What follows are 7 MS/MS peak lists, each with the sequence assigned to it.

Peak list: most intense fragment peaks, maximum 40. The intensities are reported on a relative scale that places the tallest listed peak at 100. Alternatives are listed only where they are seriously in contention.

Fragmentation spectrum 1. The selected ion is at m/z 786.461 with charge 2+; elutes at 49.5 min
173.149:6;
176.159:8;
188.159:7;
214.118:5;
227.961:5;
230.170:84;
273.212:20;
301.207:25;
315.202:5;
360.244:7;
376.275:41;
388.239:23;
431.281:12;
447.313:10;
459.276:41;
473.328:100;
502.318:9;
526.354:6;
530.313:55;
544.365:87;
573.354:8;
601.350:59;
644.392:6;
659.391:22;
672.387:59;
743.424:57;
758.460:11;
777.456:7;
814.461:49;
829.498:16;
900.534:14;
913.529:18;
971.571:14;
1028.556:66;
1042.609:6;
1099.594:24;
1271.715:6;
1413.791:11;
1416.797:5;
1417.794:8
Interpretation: [+229.1629]-ASAAAAAAVDAPK[+229.1629]
Estimated probability: 0.99
Protein: Eukaryotic translation initiation factor 3 subunit G-1 (eIF3g1, Q9W4X7); Order not shown by the fragments: none
What each peak is: 376.275 y1 | 473.328 y2 | 544.365 y3 | 659.391 y4 | 758.460 y5 | 829.498 y6 | 900.534 y7 | 971.571 y8 | 1042.609 y9 | 1271.715 y12 | 301.207 b1 | 388.239 b2 | 459.276 b3 | 530.313 b4 | 601.350 b5 | 672.387 b6 | 743.424 b7 | 814.461 b8 | 913.529 b9 | 1028.556 b10 | 1099.594 b11 | 526.354 y3-H2O | 273.212 a1 | 360.244 a2 | 431.281 a3 | 502.318 a4 | 573.354 a5 | 644.392 a6 | 777.456 p-H2O(2+) | 214.118 internal-AAA | 230.170 intact tag

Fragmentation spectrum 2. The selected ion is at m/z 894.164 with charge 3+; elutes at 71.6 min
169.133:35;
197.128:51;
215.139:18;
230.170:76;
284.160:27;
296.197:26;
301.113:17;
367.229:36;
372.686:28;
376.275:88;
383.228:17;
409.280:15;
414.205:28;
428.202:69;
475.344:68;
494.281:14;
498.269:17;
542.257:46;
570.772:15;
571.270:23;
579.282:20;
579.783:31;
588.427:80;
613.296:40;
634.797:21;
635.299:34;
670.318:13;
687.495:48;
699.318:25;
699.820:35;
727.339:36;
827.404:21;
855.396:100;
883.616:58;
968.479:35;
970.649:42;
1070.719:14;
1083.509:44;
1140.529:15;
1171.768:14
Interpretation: [+229.1629]-HMDGGQIDGQEITVSPVVLVK[+229.1629]
Estimated probability: 0.99
Protein: LD23870p (RnpS1, Q9VHC0); Order not shown by the fragments: I12-V14, P16-V17
What each peak is: 376.275 y1 | 475.344 y2 | 588.427 y3 | 687.495 y4 | 883.616 y6 | 970.649 y7 | 367.229 b1 | 498.269 b2 | 613.296 b3 | 670.318 b4 | 727.339 b5 | 855.396 b6 | 428.202 b6(2+) | 968.479 b7 | 1083.509 b8 | 542.257 b8(2+) | 1140.529 b9 | 570.772 b9(2+) | 634.797 b10(2+) | 699.318 b11(2+) | 827.404 a6 | 169.133 internal-PV-CO | 197.128 internal-PV | 215.139 internal-IT | 284.160 internal-VSP | 296.197 internal-PVV | 301.113 internal-DGQ | 383.228 internal-VSPV | 409.280 internal-PVVL | 230.170 intact tag | 699.820 b11(2+) M+1

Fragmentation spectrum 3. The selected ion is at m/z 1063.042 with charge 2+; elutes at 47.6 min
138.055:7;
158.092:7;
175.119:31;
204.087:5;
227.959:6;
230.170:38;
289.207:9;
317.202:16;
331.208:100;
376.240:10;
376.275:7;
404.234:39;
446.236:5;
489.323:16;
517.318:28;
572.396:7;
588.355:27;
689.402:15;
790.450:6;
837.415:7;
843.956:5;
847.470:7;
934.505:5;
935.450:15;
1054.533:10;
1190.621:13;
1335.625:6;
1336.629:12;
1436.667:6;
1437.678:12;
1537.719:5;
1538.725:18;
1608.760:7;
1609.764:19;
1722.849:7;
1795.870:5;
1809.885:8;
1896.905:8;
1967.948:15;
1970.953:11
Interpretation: [+229.1629]-SSIATTGSQQPSAYADGVR
Estimated probability: 0.99
Protein: Armadillo segment polarity protein (arm, P18824); Order not shown by the fragments: P11-A15, G17-V18
What each peak is: 175.119 y1 | 331.208 y3 | 446.236 y4 | 935.450 y9 | 1335.625 y13 | 1436.667 y14 | 1537.719 y15 | 1608.760 y16 | 317.202 b1 | 404.234 b2 | 517.318 b3 | 588.355 b4 | 689.402 b5 | 790.450 b6 | 847.470 b7 | 934.505 b8 | 1190.621 b10 | 158.092 y1-NH3 | 289.207 a1 | 376.240 a2 | 489.323 a3 | 1054.533 p-NH3(2+) | 230.170 intact tag

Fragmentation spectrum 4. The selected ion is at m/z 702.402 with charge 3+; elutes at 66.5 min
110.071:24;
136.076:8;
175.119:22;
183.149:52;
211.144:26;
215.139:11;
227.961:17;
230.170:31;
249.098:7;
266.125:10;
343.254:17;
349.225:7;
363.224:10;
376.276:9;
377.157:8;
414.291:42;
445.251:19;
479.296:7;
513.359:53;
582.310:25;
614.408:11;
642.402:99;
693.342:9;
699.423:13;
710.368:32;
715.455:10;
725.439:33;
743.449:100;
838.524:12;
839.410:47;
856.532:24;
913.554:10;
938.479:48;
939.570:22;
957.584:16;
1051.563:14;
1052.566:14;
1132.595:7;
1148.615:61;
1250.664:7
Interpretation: [+229.1629]-LAVETLTPIVEQHQAAR
Estimated probability: 0.99
Protein: Tryptophan--tRNA ligase, cytoplasmic (TrpRS, Q0KI98); Order not shown by the fragments: Q14-A16
What each peak is: 175.119 y1 | 445.251 y4 | 582.310 y5 | 710.368 y6 | 839.410 y7 | 938.479 y8 | 1051.563 y9 | 1148.615 y10 | 343.254 b1 | 414.291 b2 | 513.359 b3 | 642.402 b4 | 743.449 b5 | 856.532 b6 | 957.584 b7 | 693.342 y6-NH3 | 725.439 b5-H2O | 838.524 b6-H2O | 939.570 b7-H2O | 614.408 a4 | 715.455 a5 | 183.149 internal-PI-CO | 211.144 internal-PI | 215.139 internal-TL | 266.125 internal-QH | 110.071 imm. H | 230.170 intact tag | 1052.566 y9 M+1

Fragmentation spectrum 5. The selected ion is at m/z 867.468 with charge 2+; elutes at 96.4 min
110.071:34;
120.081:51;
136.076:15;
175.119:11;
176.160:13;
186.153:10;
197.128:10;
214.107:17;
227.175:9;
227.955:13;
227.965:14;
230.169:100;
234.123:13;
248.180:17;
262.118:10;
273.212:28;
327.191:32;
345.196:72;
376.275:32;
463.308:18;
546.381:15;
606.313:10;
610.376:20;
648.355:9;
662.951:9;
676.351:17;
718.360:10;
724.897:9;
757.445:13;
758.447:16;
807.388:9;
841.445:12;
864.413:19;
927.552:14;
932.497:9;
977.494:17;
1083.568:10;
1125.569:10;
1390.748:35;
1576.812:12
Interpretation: [+229.1629]-DPSFMGIFFSK[+229.1629]
Estimated probability: 0.99
Protein: Protein mesh (mesh, Q0KHY3); Order not shown by the fragments: P2-F4
What each peak is: 376.275 y1 | 463.308 y2 | 610.376 y3 | 757.445 y4 | 927.552 y6 | 345.196 b1 | 676.351 b4 | 807.388 b5 | 864.413 b6 | 977.494 b7 | 648.355 a4 | 120.081 imm. F | 230.169 intact tag

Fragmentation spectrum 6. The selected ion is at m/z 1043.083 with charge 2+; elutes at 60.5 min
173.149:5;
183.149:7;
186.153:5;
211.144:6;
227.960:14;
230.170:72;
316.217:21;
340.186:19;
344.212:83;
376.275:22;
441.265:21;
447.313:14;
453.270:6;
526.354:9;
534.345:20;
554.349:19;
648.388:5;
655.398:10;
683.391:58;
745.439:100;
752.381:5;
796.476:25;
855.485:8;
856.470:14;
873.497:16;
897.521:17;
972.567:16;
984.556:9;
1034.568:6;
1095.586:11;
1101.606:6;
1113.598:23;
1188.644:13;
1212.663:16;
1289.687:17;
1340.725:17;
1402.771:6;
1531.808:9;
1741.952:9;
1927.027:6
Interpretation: [+229.1629]-NPIEITSEVQPNSAK[+229.1629]
Estimated probability: 0.99
Protein: Apolipophorins (apolpp, Q9V496); Order not shown by the fragments: none
What each peak is: 376.275 y1 | 447.313 y2 | 534.345 y3 | 648.388 y4 | 745.439 y5 | 873.497 y6 | 972.567 y7 | 1101.606 y8 | 1188.644 y9 | 1289.687 y10 | 1402.771 y11 | 1531.808 y12 | 1741.952 y14 | 344.212 b1 | 441.265 b2 | 554.349 b3 | 683.391 b4 | 796.476 b5 | 897.521 b6 | 984.556 b7 | 1113.598 b8 | 1212.663 b9 | 1340.725 b10 | 855.485 y6-H2O | 856.470 y6-NH3 | 1095.586 b8-H2O | 316.217 a1 | 526.354 a3 | 655.398 a4 | 1034.568 p-NH3(2+) | 183.149 internal-PI-CO | 211.144 internal-PI | 340.186 internal-PIE | 453.270 internal-PIEI | 230.170 intact tag

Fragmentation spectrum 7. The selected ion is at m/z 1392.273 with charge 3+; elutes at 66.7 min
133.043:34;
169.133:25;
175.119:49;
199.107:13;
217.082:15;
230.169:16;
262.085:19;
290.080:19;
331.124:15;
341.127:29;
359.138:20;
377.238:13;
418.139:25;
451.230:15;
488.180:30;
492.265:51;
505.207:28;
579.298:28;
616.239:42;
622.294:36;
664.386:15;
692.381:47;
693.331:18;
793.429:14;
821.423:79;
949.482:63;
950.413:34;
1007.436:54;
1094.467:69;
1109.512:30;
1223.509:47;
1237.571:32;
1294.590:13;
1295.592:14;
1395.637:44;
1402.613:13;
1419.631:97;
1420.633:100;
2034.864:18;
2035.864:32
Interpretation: [+229.1629]-FDSLEQC[+57.0215]QGTC[+57.0215]AASENLPTC[+57.0215]EQPVESGPC[+57.0215]AGNFER
Estimated probability: 0.99
Protein: Papilin (Ppn, Q868Z9); Order not shown by the fragments: C11-L17, P18-Q22, P23-V24, P28-C29, G31-N32, F33-E34
What each peak is: 175.119 y1 | 451.230 y3 | 622.294 y5 | 693.331 y6 | 950.413 y8 | 1007.436 y9 | 1094.467 y10 | 1223.509 y11 | 1419.631 y13 | 2034.864 y18 | 377.238 b1 | 492.265 b2 | 579.298 b3 | 692.381 b4 | 821.423 b5 | 949.482 b6 | 1109.512 b7 | 1237.571 b8 | 1294.590 b9 | 1395.637 b10 | 1402.613 y13-NH3 | 664.386 a4 | 793.429 a5 | 199.107 internal-PT | 217.082 internal-SE | 262.085 internal-TC[+57.0215] | 290.080 internal-C[+57.0215]E | 331.124 internal-SEN | 341.127 internal-PTC[+57.0215]-H2O | 359.138 internal-PTC[+57.0215] | 418.139 internal-EQC[+57.0215] | 488.180 internal-PTC[+57.0215]E | 616.239 internal-PTC[+57.0215]EQ | 133.043 imm. C(cam) | 230.169 intact tag | 1295.592 b9 M+1 | 1420.633 y13 M+1 | 2035.864 y18 M+1

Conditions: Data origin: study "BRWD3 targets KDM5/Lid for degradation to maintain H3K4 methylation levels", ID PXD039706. The sample comes from Drosophila melanogaster. Recorded for this sample: material: embryos; time: 18-24 h after egg laying; extract: anti-HA immunoprecipitation; mixed conditions: BRWD3-HA IP and Oregon-R control IP, 3 replicates each. The peptides result from digestion with trypsin. Which instrument and fragmentation? Orbitrap Fusion and HCD.